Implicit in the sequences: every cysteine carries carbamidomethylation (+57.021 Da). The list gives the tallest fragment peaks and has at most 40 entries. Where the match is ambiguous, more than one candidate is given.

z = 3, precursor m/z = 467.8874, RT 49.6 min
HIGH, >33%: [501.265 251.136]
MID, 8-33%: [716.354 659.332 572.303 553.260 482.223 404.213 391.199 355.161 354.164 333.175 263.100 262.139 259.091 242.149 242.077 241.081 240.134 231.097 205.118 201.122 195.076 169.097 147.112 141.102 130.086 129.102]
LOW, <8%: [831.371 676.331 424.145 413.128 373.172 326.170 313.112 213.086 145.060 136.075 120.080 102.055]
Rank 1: EELQAN[Deamidated]GSAPAADK (very strong)
Mods: deamidation on N6 | Formula: C57H92N16O25 | Calculated mass: 1400.6420 Da | Neutral mass: 1400.640 Da | Order not fixed by the main ion series: L3-N6
Identified fragments: 147.112 [y(1)], 262.139 [y(2)], 333.175 [y(3)], 404.213 [y(4)], 501.265 [y(5)], 251.136 [y(5)(2+)], 572.303 [y(6)], 659.332 [y(7)], 716.354 [y(8)], 259.091 [b(2)], 129.102 [y(1)-18], 130.086 [y(1)-17], 241.081 [b(2)-18], 354.164 [b(3)-18], 482.223 [b(4)-18], 553.260 [b(5)-18], 102.055 [a(1)], 231.097 [a(2)], 141.102 [internal-AP-28], 145.060 [internal-GS], 169.097 [internal-AP], 240.134 [internal-APA], 242.149 [internal-LQ], 355.161 [internal-PAAD]

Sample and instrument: The sample material stems from Homo sapiens. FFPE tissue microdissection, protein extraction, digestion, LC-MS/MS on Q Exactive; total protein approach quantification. Sample conditions: material: colorectal tissue, microdissected cells (FFPE); clinical group: normal mucosa. Peptides were generated by digestion with trypsin. Fragmentation was carried out by HCD.